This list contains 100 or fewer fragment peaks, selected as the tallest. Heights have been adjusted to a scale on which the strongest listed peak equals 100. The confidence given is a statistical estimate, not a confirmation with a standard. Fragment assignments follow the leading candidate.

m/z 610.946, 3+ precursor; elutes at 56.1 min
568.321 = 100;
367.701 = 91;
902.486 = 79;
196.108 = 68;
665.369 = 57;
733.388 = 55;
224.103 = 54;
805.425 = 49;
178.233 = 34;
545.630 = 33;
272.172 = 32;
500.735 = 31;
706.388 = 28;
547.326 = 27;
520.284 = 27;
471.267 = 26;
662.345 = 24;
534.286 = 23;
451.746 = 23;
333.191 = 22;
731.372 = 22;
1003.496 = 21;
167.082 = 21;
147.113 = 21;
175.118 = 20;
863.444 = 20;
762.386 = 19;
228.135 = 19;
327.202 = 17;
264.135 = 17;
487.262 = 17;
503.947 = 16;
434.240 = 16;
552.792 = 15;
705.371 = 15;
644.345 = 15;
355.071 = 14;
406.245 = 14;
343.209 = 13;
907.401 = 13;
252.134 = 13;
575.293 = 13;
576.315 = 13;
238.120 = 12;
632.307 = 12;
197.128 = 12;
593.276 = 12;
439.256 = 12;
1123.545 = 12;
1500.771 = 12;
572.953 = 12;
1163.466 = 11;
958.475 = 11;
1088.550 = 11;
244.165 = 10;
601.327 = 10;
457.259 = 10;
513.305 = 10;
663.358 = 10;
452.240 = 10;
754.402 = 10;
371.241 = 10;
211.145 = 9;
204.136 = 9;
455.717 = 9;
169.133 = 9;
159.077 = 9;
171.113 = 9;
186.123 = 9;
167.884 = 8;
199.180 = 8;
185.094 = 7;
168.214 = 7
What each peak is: 175.12 = y1 +R, 272.17 = y2 +P, 343.21 = y3 +A, 471.27 = y4 +Q, 568.32 = y5 +P, 665.37 = y6 +P, 333.19 = y6++, 500.74 = y9++ +PAS[+79.9663], 367.70 = y7-H3PO4++, 805.43 = y8-H3PO4, 902.49 = y9-H3PO4, 451.75 = y9-H3PO4++, 487.26 = y10-H3PO4++, 1088.55 = y11-H3PO4, 601.33 = y12-H3PO4++, 706.39 = y14-H3PO4++, 224.10 = b3-H3PO4, 434.24 = b5-H3PO4, 547.33 = b6-H3PO4, 662.35 = b7-H3PO4, 733.39 = b8-H3PO4, 211.15 = internal-PL, 439.26 = internal-PLLD
Peptide: GS[+79.9663]PPLLDAPAS[+79.9663]PPQAPR
Confidence: secure, 99%
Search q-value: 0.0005 | Protein match: Membrane-associated phosphatidylinositol transfer protein 3 (Pitpnm3, Q3UHE1) | Species: Mus musculus
Probably mixed in: INVYYNEATGGNYVPR/3 at m/z 610.63, with 228.14 = b2, 327.20 = b3, 371.24 = y3, 705.37 = y6, 762.39 = y7

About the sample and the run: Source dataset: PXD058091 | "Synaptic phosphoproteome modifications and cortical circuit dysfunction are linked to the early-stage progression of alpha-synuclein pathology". Sample: Mus musculus. Sample conditions: strain: C57; material: sensorimotor cortex homogenate; treatment: monomeric alpha-synuclein (control); time: 3 months post-injection; extract: phosphopeptide enrichment (PolyMAC). Cleaved with trypsin. Measured on Orbitrap Fusion Lumos (HCD).